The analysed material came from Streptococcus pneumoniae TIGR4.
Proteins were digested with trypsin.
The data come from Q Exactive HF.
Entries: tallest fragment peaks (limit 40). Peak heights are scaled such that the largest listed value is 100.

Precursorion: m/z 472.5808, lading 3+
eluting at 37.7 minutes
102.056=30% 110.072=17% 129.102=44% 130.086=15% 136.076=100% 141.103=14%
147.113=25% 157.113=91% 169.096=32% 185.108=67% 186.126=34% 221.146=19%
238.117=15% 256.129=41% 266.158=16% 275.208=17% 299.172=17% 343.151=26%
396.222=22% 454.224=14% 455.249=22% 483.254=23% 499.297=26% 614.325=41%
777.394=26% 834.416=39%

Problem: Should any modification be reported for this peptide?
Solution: The answer is yes: deamidation on N9.

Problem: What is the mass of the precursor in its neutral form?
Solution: Using (m/z − 1.00728) × 3, the mass is 1414.721 Da.

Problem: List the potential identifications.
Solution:
1. SPALNVGYN[+0.9840]SHKK (confident)

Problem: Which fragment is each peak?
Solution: 110.072 = imm. H, 129.102 = y1-H2O+, 130.086 = y1-NH3+, 136.076 = imm. Y, 141.103 = int. PA-CO, 147.113 = y1+, 169.096 = int. PA, 238.117 = b3-H2O+, 256.129 = b3+, 275.208 = y2+, 299.172 = int. ALN, 396.222 = int. PALN, 483.254 = b5+, 499.297 = y4+, 614.325 = y5+, 777.394 = y6+, 834.416 = y7+